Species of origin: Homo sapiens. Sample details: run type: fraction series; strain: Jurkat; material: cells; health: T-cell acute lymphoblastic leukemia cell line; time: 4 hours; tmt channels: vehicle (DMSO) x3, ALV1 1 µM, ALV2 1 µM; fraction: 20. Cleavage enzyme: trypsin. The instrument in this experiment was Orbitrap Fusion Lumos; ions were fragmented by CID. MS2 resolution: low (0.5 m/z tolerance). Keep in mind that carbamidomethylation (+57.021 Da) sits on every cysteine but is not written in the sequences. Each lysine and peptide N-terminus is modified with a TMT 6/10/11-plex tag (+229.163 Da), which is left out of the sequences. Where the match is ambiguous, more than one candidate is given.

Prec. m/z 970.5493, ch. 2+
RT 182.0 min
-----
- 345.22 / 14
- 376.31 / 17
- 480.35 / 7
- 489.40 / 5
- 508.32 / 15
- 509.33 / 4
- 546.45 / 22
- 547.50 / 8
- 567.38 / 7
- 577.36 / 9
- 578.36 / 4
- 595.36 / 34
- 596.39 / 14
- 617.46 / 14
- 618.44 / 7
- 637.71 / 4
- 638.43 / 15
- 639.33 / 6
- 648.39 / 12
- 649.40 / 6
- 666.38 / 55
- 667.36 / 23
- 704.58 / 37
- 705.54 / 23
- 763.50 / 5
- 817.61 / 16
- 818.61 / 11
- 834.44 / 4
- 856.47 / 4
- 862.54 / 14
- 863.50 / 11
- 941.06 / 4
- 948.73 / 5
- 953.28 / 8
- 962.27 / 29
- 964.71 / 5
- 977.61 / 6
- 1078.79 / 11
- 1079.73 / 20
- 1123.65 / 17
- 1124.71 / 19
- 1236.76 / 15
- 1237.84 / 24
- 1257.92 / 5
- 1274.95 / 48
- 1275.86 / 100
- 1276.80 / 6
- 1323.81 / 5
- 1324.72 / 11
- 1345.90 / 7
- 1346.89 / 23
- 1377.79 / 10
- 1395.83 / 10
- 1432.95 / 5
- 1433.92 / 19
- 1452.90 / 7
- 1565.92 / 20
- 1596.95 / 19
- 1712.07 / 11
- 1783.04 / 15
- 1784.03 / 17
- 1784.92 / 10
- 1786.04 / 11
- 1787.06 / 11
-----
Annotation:
y1 +K	376.31
y2 +L	489.40
y3 +G	546.45
y4 +A	617.46
y5 +S	704.58
y6 +I	817.61
y7 +F	964.71
y8 +N	1078.79
y10 +PV	1274.95
y11 +A	1345.90
y12 +S	1432.95
b1 +D	345.22
b2 +Y	508.32
b3 +S	595.36
b4 +A	666.38
b5 +P	763.50
b6 +V	862.54
b8 +NF	1123.65
b9 +I	1236.76
b10 +S	1323.81
y10-NH3	1257.92
b3-H2O	577.36
b4-H2O	648.39
b11-NH3	1377.79
a2	480.35
a3	567.38
a4	638.43
a6	834.44
b2 iso1	509.33
y3 iso1	547.50
b3 iso1	596.39
y4 iso1	618.44
b4 iso1	667.36
Hits:
#1 DYSAPVNFISAGLK (very strong)
Formula: C84[13C]8H144N18[15N]2O25 | Calculated monoisotopic mass: 1939.0821 Da | Precursor mass error: +1.0 ppm | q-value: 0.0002 | Protein match: Tuftelin-interacting protein 11 (TFIP11, Q9UBB9) | Location: 73-86 | Protein's organism: Homo sapiens | Neutral mass: 1939.084 Da | Stretches of unproven order: none